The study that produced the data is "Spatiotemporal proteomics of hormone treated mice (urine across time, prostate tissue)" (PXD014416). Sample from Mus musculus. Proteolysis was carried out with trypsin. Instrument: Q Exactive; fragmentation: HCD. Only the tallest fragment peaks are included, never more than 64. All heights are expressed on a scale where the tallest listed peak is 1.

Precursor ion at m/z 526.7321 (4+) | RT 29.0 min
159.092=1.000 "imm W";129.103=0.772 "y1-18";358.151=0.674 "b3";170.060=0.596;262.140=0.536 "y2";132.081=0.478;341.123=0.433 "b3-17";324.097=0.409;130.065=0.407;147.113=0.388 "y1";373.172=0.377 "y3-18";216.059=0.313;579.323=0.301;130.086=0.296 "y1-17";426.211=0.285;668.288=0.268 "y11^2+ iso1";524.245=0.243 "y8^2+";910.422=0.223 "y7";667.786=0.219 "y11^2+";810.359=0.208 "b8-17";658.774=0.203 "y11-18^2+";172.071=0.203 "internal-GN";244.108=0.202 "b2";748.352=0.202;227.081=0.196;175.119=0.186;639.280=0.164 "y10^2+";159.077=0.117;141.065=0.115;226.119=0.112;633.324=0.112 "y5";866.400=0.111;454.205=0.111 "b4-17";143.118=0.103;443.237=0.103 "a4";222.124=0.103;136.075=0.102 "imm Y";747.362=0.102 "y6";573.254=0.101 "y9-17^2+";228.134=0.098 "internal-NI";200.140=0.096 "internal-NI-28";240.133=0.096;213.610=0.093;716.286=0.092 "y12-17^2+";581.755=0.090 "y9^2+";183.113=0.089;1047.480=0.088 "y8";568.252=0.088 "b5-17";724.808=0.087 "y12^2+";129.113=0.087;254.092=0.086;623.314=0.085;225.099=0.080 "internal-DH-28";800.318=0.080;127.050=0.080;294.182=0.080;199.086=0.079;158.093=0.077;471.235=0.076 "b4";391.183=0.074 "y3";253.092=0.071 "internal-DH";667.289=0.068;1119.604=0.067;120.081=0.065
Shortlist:
  WGNINANGN(deam)DHYNNKEDK | 65%
  WGNINAN(deam)GNDHYNNKEDK | 35%
Organism: Mus musculus